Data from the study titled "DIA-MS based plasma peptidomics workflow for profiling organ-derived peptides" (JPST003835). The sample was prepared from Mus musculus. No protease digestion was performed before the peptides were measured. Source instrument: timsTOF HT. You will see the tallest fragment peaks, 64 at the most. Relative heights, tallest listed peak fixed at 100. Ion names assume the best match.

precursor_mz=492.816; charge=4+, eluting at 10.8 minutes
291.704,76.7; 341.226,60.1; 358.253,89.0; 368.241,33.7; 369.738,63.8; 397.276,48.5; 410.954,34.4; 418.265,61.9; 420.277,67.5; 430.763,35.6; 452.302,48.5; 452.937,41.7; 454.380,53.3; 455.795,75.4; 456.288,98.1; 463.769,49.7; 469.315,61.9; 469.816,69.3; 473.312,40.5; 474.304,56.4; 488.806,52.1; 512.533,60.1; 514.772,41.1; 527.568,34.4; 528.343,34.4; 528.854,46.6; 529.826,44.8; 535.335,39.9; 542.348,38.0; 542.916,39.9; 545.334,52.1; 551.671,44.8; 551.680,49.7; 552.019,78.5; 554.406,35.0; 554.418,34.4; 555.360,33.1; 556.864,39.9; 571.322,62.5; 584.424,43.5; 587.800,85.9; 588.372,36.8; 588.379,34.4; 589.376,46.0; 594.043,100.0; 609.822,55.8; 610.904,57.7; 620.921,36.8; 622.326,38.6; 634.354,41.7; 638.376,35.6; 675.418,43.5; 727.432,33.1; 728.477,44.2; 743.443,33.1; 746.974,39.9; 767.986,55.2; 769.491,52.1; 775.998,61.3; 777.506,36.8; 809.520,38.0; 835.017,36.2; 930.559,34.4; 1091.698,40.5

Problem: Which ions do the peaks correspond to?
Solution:
ion	m/z
b16^3	594.04
b12^3	456.29
b5^2	291.70
b8^2	455.80
b7^2	420.28
y4	418.27
b14^2	776.00
b3	341.23
b4-NH3	452.30
y10^2	529.83
b12-NH3^2	675.42
b10-H2O	1091.70
y9	930.56
b10^2	555.36

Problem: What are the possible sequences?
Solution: RIAKLEKAKAKELATKLG
Conf.: very strong, 99%